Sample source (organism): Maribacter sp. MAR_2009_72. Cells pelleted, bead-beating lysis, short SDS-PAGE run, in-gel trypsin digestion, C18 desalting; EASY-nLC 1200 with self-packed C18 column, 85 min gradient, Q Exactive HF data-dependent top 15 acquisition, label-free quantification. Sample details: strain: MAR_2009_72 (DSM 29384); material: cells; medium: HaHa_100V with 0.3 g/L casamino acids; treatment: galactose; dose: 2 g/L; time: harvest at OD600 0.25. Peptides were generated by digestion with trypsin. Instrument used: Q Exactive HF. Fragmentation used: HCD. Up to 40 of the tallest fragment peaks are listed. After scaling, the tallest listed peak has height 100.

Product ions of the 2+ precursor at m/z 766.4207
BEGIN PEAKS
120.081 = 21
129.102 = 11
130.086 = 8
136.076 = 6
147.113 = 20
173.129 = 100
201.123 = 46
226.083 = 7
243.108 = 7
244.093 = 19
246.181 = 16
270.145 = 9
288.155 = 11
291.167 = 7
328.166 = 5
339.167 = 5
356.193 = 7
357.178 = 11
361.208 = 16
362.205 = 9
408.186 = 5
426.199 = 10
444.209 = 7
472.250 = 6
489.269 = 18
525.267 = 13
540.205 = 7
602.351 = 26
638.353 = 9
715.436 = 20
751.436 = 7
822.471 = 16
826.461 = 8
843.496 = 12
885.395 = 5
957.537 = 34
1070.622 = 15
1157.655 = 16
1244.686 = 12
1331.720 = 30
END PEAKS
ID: SISSSLNQLLQDVK
Conf.: 0.99
PTMs: none
Formula: C65H114N18O24
Monoisotopic mass: 1530.8253 Da
Intensity explained: 78%
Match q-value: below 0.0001
Precursor neutral mass: 1530.827 Da
Residues whose order the peaks leave open: S1-I2
Fragment assignments: 129.10 [y1-H2O], 130.09 [y1-NH3], 147.11 [y1], 173.13 [a2], 201.12 [b2], 243.11 [int NQ], 244.09 [int QD], 246.18 [y2], 270.15 [b3-H2O], 288.16 [b3], 356.19 [int LNQ], 357.18 [b4-H2O], 361.21 [y3], 444.21 [b5-H2O], 489.27 [y4], 602.35 [y5], 715.44 [y6], 826.46 [y7-NH3], 843.50 [y7], 957.54 [y8], 1070.62 [y9], 1157.66 [y10], 1244.69 [y11], 1331.72 [y12]
Likely also present: QAQNDPFTVEDQVAIIYAGSK (3+, m/z 765.38): 291.17 [y3], 362.21 [y4], 525.27 [y5], 638.35 [y6], 751.44 [y7], 822.47 [y8]